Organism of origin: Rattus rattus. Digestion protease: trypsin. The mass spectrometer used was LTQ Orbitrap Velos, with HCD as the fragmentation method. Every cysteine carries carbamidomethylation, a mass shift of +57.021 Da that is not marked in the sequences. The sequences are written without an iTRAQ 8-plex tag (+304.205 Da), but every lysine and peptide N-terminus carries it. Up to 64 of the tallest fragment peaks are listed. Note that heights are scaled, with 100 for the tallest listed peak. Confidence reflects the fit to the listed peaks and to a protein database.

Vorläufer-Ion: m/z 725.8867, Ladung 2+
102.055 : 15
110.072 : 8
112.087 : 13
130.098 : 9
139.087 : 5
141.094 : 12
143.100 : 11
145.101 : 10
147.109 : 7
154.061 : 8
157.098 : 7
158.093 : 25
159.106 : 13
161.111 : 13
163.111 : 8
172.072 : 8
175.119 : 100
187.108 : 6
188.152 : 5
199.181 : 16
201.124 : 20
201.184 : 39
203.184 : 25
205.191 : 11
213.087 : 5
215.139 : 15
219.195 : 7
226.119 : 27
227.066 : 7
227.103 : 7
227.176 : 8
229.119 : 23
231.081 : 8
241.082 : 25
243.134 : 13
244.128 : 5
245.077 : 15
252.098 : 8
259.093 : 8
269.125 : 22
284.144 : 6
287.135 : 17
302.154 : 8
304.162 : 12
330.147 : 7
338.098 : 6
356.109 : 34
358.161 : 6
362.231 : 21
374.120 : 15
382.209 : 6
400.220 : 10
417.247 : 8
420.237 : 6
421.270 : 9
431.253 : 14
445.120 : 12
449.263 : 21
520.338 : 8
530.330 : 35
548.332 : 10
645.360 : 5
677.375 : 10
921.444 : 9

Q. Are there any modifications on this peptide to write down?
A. No, nothing to report.

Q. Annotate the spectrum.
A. 102.055 (imm(E)), 112.087 (imm(R-17)), 158.093 (y1-17), 175.119 (y1), 287.135 (y2-17), 304.162 (y2), 356.109 (EED-18 internal), 358.161 (VEE internal), 362.231 (b1), 374.120 (EED internal), 400.220 (y3-17), 417.247 (y3), 421.270 (a2), 431.253 (b2-18), 449.263 (b2), 520.338 (a3), 530.330 (y4), 548.332 (b3), 645.360 (y5), 677.375 (b4), 921.444 (b6)

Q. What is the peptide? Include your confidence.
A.
1. GSVEEDILER 0.99

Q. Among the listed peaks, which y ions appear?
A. y1, y2, y3, y4 and y5.

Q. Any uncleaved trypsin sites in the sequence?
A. Zero.

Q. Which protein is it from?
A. Chromodomain helicase DNA binding protein 1 (Predicted) (Chd1, A6KB55, Rattus norvegicus), residues 914 to 923.

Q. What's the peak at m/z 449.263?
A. mz=449.263; ion=b2; description=the first 2 residues (GS), charge 1+